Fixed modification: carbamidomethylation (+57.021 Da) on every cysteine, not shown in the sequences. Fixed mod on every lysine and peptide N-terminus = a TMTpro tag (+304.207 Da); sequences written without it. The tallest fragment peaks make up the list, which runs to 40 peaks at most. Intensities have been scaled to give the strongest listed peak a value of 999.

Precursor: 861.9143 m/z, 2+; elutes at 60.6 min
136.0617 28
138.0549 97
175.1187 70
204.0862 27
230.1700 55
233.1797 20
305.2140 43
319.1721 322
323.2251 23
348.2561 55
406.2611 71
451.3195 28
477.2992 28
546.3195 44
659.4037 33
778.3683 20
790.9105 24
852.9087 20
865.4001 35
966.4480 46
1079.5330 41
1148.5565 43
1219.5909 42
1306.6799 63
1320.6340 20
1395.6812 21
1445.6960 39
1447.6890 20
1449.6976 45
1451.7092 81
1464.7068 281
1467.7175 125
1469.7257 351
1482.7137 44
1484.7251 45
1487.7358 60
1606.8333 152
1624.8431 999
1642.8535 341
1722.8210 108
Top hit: TAS[Phospho]LTSASSVDGSR
Match confidence: 0.99
Modifications: phosphorylation on S3
Molecular formula: C60[13C]7H117N18[15N]2O30P
Bonds covered: 8 of 13
Source protein: Protein NDRG4 (Ndrg4, Q9Z2L9)
Position in protein: 315-328
Species: Rattus norvegicus
Order not shown by the fragments: A7-D11, G12-S13
Fragment matches:
175.12 → y(1)
305.21 → cleaved tag
319.17 → y(3)
406.26 → b(1)
477.30 → b(2)
546.32 → b(3)-H3PO4
659.40 → b(4)-H3PO4
778.37 → y(8)
852.91 → precursor-H2O++
865.40 → y(9)
966.45 → y(10)
1079.53 → y(11)
1148.56 → y(12)-H3PO4
1219.59 → y(13)-H3PO4
1306.68 → b(11)-H3PO4
1722.82 → precursor

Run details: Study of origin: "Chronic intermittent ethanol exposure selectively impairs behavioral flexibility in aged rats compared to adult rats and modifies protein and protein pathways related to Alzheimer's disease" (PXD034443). Species sampled: Rattus norvegicus. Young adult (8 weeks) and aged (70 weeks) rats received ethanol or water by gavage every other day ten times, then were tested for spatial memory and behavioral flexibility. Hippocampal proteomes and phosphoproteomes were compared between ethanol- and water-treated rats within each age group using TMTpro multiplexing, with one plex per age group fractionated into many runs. The peptides result from digestion with trypsin. The instrument used was Q Exactive HF.